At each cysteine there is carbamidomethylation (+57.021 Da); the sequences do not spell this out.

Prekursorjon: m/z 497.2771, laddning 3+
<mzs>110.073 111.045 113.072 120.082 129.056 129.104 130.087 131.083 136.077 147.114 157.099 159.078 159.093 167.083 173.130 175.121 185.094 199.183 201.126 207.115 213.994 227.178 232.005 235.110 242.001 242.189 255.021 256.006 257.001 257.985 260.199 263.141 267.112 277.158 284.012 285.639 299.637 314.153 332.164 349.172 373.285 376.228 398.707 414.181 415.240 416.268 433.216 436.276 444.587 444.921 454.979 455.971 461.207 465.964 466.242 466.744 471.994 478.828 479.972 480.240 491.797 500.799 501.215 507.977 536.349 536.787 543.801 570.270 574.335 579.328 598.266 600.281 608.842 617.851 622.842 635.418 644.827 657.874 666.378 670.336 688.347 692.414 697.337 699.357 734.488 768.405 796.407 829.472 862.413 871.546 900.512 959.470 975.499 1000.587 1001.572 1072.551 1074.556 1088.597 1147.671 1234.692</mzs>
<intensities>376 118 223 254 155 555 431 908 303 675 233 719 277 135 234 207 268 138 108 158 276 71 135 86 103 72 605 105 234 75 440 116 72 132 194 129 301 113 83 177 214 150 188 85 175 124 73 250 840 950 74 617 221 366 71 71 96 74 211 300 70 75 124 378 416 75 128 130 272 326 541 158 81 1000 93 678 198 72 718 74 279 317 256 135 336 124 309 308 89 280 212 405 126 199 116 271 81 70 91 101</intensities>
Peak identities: y10^2 (617.851) | y11^3 13C (444.921) | a2 (131.083) | y11^3 (444.587) | b2 (159.078) | y11^2 (666.378) | y5 (635.418) | y1 (147.114) | y1-H2O (129.104) | int. PSFEH (598.266) | y2 (260.199) | y1-NH3 (130.087) | y4 (536.349) | imm(H) (110.073) | y6 (734.488) | imm(Y) (136.077) | y7 (871.546) | y9^2 (574.335) | int. PSFEHV (697.337) | imm(F) (120.082) | y7^2 (436.276) | int. PSFE (461.207) | y3 (373.285) | y8 (1000.587) | int. VYL (376.228) | int. SFEH (501.215) | int. PSF-H2O (314.153) | y10 (1234.692) | y9 (1147.671) | int. FEH (414.181) | int. PSF (332.164) | y10-H2O^2 (608.842) | y8^2 (500.799) | y2-H2O (242.189) | y8-H2O^2 (491.797)
Hits:
#1 ASPSFEHVVYLLK | 99%
Species: Homo sapiens
Neutral mass: 1488.809 Da
Order taken from the database: A1-S2

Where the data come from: In terms of species, the sample is from Homo sapiens. Digested with trypsin. Ion dissociation was performed by HCD.